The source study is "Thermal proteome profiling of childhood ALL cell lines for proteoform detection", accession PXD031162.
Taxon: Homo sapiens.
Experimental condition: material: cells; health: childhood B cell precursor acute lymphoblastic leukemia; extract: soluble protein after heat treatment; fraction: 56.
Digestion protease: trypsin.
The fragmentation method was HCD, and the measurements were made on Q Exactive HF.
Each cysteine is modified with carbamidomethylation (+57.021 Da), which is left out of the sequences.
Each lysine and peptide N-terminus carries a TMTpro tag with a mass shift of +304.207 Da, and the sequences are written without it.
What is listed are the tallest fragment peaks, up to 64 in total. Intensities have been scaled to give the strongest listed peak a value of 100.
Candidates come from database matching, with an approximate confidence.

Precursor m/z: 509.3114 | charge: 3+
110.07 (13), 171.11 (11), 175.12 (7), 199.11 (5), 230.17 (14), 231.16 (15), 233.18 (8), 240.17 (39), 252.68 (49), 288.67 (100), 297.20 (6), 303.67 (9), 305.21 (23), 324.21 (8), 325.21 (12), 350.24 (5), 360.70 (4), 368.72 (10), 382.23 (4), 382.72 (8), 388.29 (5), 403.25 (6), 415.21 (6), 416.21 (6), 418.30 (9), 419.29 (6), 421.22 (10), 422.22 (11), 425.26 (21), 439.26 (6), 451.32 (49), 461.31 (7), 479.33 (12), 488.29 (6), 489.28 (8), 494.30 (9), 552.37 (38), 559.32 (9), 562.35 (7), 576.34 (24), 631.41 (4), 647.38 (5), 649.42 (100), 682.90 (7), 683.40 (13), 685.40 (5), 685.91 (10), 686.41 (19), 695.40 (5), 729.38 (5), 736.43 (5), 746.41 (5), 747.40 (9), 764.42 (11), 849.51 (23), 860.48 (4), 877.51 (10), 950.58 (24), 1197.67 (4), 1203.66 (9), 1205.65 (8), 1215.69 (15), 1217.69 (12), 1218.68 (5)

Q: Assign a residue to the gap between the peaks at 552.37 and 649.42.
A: The gap equals 97.05 and corresponds to proline (P), which has a residue mass of 97.05.

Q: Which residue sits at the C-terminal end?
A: Lysine (K)

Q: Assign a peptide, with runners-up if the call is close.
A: RN[+0.9840]STIPTK
Chance of being right: 0.99

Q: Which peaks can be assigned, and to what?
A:
y1 +K: 451.32
y2 +T: 552.37
y3 +P: 649.42
y3^2: 325.21
y6 +STI: 950.58
b1 +R: 461.31
b1^2: 231.16
b2 +N[+0.9840]: 576.34
b2^2: 288.67
b4 +ST: 764.42
b4^2: 382.72
b5 +I: 877.51
b5^2: 439.26
y3-18: 631.41
b2-17: 559.32
b4-18: 746.41
b4-17: 747.40
b5-17: 860.48
a4: 736.43
a5: 849.51
internal-PT-28: 171.11
internal-PT: 199.11
cleaved tag: 305.21

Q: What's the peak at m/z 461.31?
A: The ion at m/z 461.31 is b1, corresponding to the first residue (R), charge 1+.

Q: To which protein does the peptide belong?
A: Heat shock 70 kDa protein 1-like (HSPA1L, P34931), residues 418 to 425 (not unique: other genes encoding it, 1).